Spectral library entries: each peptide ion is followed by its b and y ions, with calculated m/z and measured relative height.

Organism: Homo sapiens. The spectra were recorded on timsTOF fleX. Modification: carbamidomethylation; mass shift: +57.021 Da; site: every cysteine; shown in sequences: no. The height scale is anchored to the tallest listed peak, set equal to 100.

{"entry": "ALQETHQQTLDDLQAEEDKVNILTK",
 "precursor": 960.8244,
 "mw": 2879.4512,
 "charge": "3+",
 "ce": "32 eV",
 "masses": [690.8231, 750.9171, 361.2445, 811.3945, 442.2296, 815.5349, 1037.5011, 1220.1217, 1147.0508, 936.4534],
 "heights": [100, 90, 74, 73, 68, 68, 56, 56, 51, 50],
 "label": ["b12++", "y13++", "y3", "b14++", "b4", "y7", "b9", "y21++", "b20++", "b8"]}

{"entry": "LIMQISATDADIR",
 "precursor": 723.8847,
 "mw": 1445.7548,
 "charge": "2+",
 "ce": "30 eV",
 "masses": [848.4108, 486.2745, 288.2030, 761.3788, 690.3417, 589.2940, 474.2671, 1089.5535, 1272.6504, 961.4949, 1220.5940, 599.3585],
 "heights": [100, 92, 72, 66, 65, 49, 46, 43, 39, 11, 11, 10],
 "label": ["y8", "b4", "y2", "y7", "y6", "y5", "y4", "y10", "b12", "y9", "y11", "b5"]}

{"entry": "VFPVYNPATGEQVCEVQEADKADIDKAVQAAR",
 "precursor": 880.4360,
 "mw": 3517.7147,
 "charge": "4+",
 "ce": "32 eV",
 "masses": [800.9181, 643.3647, 344.1969, 1059.0182, 743.4523, 247.1441, 720.3715, 606.3286, 914.4816, 615.3573],
 "heights": [100, 96, 90, 85, 72, 65, 58, 52, 50, 45],
 "label": ["y15++", "y12++", "b3", "y19++", "y7", "b2", "b6", "b5", "y17++", "y6"]}

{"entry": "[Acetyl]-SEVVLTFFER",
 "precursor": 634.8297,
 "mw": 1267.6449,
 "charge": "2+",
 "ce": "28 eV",
 "masses": [304.1616, 818.4294, 451.2299, 570.3134, 1094.5404],
 "heights": [100, 94, 76, 70, 64],
 "label": ["y2", "b7", "y3", "b5", "b9"]}

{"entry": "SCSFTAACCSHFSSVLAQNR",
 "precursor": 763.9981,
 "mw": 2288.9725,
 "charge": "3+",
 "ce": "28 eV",
 "masses": [1021.9622, 904.9120, 783.3510, 854.3881, 579.8044, 601.3416, 708.7601, 818.8696, 787.4421, 583.2181, 654.2552, 874.4741, 978.4462, 901.8684, 248.0699, 335.1020, 1001.4162, 482.1704, 488.2576, 417.2205, 725.2923, 752.2761, 845.3264, 795.7921, 703.3357, 1245.6334, 700.4100, 623.3204, 1021.5425, 885.3229, 1132.3856],
 "heights": [100, 90, 76, 62, 50, 49, 48, 42, 40, 35, 34, 33, 32, 32, 31, 31, 31, 29, 29, 25, 25, 25, 23, 22, 21, 20, 19, 17, 14, 13, 3],
 "label": ["y18++", "y16++", "y13++", "y15++", "y10++", "y5", "b12++", "y14++", "y7", "b5", "b6", "y8", "y17++", "b16++", "b2", "b3", "b18++", "b4", "y4", "y3", "b7", "b13++", "b15++", "b14++", "y12++", "y11", "y6", "y11++", "y9", "b8", "b10"]}

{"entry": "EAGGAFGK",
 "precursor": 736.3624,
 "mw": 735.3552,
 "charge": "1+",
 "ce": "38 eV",
 "masses": [422.2398, 386.1670, 351.2027, 536.2827, 607.3198, 533.2354],
 "heights": [100, 76, 57, 49, 47, 33],
 "label": ["y4", "b5", "y3", "y6", "y7", "b6"]}